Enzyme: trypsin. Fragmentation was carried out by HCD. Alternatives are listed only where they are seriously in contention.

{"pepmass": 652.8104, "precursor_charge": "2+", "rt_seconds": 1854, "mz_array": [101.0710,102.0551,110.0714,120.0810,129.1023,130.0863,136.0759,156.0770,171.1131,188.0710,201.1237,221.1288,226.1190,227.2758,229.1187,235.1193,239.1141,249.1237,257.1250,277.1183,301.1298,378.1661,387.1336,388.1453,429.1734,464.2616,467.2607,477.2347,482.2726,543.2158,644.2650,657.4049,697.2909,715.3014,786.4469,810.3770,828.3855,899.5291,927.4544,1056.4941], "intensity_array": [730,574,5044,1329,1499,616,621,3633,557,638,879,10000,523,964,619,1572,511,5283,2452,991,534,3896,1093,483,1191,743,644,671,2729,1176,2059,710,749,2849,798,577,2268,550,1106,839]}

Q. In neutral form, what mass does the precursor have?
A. Using (m/z − 1.00728) × 2, the mass is 1303.606 Da.

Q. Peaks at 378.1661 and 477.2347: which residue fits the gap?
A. Gap of 99.0686 observed, consistent with residue mass 99.0684 for valine (V).

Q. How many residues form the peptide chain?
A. 12 residues.

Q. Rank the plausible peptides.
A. TFEVLATNGDTH 0.99

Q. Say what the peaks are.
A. 156.0770 [y1+], 257.1250 [y2+], 429.1734 [y4+], 543.2158 [y5+], 644.2650 [y6+], 715.3014 [y7+], 828.3855 [y8+], 927.4544 [y9+], 1056.4941 [y10+], 249.1237 [b2+], 378.1661 [b3+], 477.2347 [b4+], 239.1141 [y2-H2O+], 697.2909 [y7-H2O+], 810.3770 [y8-H2O+], 221.1288 [a2+], 201.1237 [int. EV-CO], 229.1187 [int. EV], 277.1183 [int. FE], 388.1453 [int. TNGD], 102.0551 [immonium E], 110.0714 [immonium H], 120.0810 [immonium F]

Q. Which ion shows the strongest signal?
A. The ion observed at m/z 221.1288 is a2+. It represents the first 2 residues (TF), charge 1+, minus CO.

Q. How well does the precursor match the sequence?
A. Theory gives m/z 652.8095; the error is then +1.4 ppm.